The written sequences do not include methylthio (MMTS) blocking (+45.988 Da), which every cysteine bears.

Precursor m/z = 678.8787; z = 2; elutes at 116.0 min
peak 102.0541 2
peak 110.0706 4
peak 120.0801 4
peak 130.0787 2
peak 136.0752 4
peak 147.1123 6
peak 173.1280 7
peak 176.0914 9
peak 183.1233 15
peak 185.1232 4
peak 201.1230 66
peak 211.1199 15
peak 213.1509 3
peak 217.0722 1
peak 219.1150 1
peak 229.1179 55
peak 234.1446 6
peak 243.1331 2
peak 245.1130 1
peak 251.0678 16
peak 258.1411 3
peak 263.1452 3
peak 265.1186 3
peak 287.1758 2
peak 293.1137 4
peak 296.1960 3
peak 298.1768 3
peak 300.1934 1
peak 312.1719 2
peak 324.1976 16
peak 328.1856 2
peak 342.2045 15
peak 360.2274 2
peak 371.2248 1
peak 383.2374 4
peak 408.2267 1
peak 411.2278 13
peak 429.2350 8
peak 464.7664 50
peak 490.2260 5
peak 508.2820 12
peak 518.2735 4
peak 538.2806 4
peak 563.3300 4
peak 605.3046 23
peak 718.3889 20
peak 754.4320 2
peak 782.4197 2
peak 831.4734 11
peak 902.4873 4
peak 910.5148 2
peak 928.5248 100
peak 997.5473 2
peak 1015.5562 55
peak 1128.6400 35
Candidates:
- EVLSPLLSQGWK - confident, 99%
Mods: none
Monoisotopic mass: 1355.7449 Da
Precursor error: -1.5 ppm
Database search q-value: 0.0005
Source protein: 4a-hydroxytetrahydrobiopterin dehydratase (HPBE_LOCUS15030, A0A183G1G3)
Neutral mass: 1355.743 Da
Stretches of unproven order: E1-V2, Q9-W11
Fragment annotation:
peak 102.0541 2 (a1)
peak 110.0706 4 (?)
peak 120.0801 4 (?)
peak 130.0787 2 (?)
peak 136.0752 4 (?)
peak 147.1123 6 (y1)
peak 173.1280 7 (?)
peak 176.0914 9 (?)
peak 183.1233 15 (?)
peak 185.1232 4 (?)
peak 201.1230 66 (a2)
peak 211.1199 15 (?)
peak 213.1509 3 (?)
peak 217.0722 1 (?)
peak 219.1150 1 (?)
peak 229.1179 55 (b2)
peak 234.1446 6 (?)
peak 243.1331 2 (?)
peak 245.1130 1 (?)
peak 251.0678 16 (?)
peak 258.1411 3 (?)
peak 263.1452 3 (?)
peak 265.1186 3 (?)
peak 287.1758 2 (?)
peak 293.1137 4 (?)
peak 296.1960 3 (?)
peak 298.1768 3 (int LSP)
peak 300.1934 1 (int VLS)
peak 312.1719 2 (?)
peak 324.1976 16 (?)
peak 328.1856 2 (?)
peak 342.2045 15 (b3)
peak 360.2274 2 (?)
peak 371.2248 1 (?)
peak 383.2374 4 (?)
peak 408.2267 1 (?)
peak 411.2278 13 (b4-H2O)
peak 429.2350 8 (b4)
peak 464.7664 50 (y8^2)
peak 490.2260 5 (?)
peak 508.2820 12 (y9^2)
peak 518.2735 4 (y4)
peak 538.2806 4 (?)
peak 563.3300 4 (?)
peak 605.3046 23 (y5)
peak 718.3889 20 (y6)
peak 754.4320 2 (?)
peak 782.4197 2 (?)
peak 831.4734 11 (y7)
peak 902.4873 4 (?)
peak 910.5148 2 (y8-H2O)
peak 928.5248 100 (y8)
peak 997.5473 2 (y9-H2O)
peak 1015.5562 55 (y9)
peak 1128.6400 35 (y10)

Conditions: Source organism: Heligmosomoides polygyrus bakeri. Protease: trypsin. Acquisition instrument: LTQ Orbitrap Elite.